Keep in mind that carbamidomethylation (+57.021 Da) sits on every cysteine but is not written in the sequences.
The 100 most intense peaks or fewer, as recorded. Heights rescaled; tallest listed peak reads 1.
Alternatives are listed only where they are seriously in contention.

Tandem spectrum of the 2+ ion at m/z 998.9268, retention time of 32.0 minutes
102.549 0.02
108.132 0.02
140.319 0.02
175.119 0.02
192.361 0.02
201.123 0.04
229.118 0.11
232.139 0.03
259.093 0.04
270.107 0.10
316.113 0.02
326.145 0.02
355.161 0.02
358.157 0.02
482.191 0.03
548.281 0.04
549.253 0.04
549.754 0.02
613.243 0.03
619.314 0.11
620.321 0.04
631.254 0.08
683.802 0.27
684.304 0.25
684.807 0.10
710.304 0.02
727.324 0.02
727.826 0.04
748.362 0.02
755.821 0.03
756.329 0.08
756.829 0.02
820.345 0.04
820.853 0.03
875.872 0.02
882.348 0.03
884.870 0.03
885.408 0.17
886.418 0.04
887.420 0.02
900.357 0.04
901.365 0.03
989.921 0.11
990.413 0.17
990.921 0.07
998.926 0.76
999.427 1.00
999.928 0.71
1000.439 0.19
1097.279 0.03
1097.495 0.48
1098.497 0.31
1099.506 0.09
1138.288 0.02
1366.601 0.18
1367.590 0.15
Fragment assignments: 175.119 [y1], 201.123 [a2], 229.118 [b2], 232.139 [y2], 259.093 [internal EE], 270.107 [internal PGD], 316.113 [internal EEG], 358.157 [b3], 482.191 [internal PGDPD], 548.281 [y5], 549.253 [y10^2], 549.754 [y10^2 isotope], 613.243 [b6-18], 619.314 [y6], 620.321 [y6 isotope], 631.254 [b6], 683.802 [y13^2], 684.304 [y13^2 isotope], 684.807 [y13^2 2nd isotope], 710.304 [b7-18], 727.324 [y14^2], 748.362 [y7], 755.821 [y15^2], 820.345 [y16^2], 820.853 [y16^2 isotope], 875.872 [y17-18^2], 882.348 [b9-18], 884.870 [y17^2], 885.408 [y8], 886.418 [y8 isotope], 887.420 [y8 2nd isotope], 900.357 [b9], 901.365 [b9 isotope], 989.921 [prec-18^2], 990.413 [prec-17^2], 990.921 [prec-17^2 isotope], 998.926 [prec^2], 999.427 [prec^2 isotope], 999.928 [prec^2 2nd isotope], 1097.495 [y10], 1098.497 [y10 isotope], 1099.506 [y10 2nd isotope], 1366.601 [y13]
Sequence: VEEEGSPGDPDHEASTQGR
Posterior probability: 99%
Could also be: none found
Monoisotopic mass: 1995.8406 Da
Backbone bonds with an ion: 12 of 18
Protein match: Opioid growth factor receptor (OGFR, Q9NZT2)
Residues: 310-328
Neutral mass: 1995.839 Da

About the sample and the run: The sample was sourced from Homo sapiens. Conditions of this sample: method: Q Exactive, LC-MS/MS. The sample was digested using trypsin. Fragmentation used: HCD.